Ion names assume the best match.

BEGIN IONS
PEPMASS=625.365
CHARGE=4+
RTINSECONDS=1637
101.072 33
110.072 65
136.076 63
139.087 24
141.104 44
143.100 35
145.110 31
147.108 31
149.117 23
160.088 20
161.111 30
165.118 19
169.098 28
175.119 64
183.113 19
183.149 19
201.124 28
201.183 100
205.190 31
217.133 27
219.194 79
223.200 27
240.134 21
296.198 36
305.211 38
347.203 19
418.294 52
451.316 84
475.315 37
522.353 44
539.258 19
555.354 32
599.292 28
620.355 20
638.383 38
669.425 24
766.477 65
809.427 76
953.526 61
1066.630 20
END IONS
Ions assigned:
451.316,y1
110.072,imm(H)
766.477,y4
418.294,b1
522.353,y2
305.211,intact tag
101.072,imm(Q)
555.354,b2
669.425,y3
240.134,internal PAA
539.258,internal PAAGNQ
Peptide call: (itraq8)-LHIIEVGQPAAGNQPFAK(itraq8) (90%)
Mods: an iTRAQ 8-plex tag on the N-terminus and an iTRAQ 8-plex tag on K18
Theoretical neutral mass: 2497.4267 Da
Matched intensity: 31%
Cleavages seen: 6 of 17
Measured neutral mass: 2497.431 Da

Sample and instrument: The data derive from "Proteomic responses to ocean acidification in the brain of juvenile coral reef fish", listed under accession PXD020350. Source species: Acanthochromis polyacanthus. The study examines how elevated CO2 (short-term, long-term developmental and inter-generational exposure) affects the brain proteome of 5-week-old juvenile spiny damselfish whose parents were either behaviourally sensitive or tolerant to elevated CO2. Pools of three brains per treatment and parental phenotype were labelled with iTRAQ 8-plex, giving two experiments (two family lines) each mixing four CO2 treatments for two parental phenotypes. Sample conditions: material: whole brain; time: juvenile, 5 weeks old; extract: protein, tryptic peptides, SCX fractionated; mixed channels: control and elevated CO2 (short-term, long-term, inter-generational) for sensitive and tolerant parental phenotypes. The enzyme used for digestion was trypsin. The spectra were recorded on Q Exactive HF.